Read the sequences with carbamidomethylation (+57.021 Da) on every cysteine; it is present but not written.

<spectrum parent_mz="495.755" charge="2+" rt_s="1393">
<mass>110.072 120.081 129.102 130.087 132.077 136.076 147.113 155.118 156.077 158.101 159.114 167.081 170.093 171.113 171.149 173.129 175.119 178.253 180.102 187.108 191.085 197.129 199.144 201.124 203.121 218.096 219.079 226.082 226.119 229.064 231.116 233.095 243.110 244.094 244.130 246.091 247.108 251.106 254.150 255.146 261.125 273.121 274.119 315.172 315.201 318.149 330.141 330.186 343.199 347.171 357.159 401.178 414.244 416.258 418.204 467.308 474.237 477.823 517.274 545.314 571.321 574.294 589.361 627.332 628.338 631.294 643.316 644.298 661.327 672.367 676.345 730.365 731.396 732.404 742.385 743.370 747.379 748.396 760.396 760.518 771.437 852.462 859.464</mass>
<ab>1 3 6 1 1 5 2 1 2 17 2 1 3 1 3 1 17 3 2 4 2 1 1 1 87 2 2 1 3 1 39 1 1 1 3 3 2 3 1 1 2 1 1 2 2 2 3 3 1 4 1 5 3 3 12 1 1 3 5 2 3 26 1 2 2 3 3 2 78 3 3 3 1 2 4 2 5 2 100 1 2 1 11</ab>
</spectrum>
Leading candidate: MVVSGVAGDR
Confidence: 99%
Formula: C40H71N13O14S; Cleavages seen: 8 of 9; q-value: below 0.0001; Measured neutral mass: 989.495 Da
Labelled peaks: int(VS-CO) (159.114) | int(VA) (171.113) | int(VV-CO) (171.149) | y1 (175.119) | int(VS) (187.108) | int(VV) (199.144) | a2 (203.121) | int(VSG-H2O) (226.119) | b2 (231.116) | int(AGD) (244.094) | int(VSG) (244.130) | y2-NH3 (273.121) | y3-NH3 (330.141) | b3 (330.186) | int(VVSG) (343.199) | y3 (347.171) | y4-NH3 (401.178) | y4 (418.204) | b5 (474.237) | y5 (517.274) | y6 (574.294) | y7-H2O (643.316) | y7-NH3 (644.298) | y7 (661.327) | y8-H2O (742.385) | y8-NH3 (743.370) | y8 (760.396) | y9 (859.464)

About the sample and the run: Species sampled: Moorella thermoacetica ATCC 39073. Peptides were produced with trypsin as the protease. Spectra were recorded on Orbitrap Fusion Lumos using HCD fragmentation.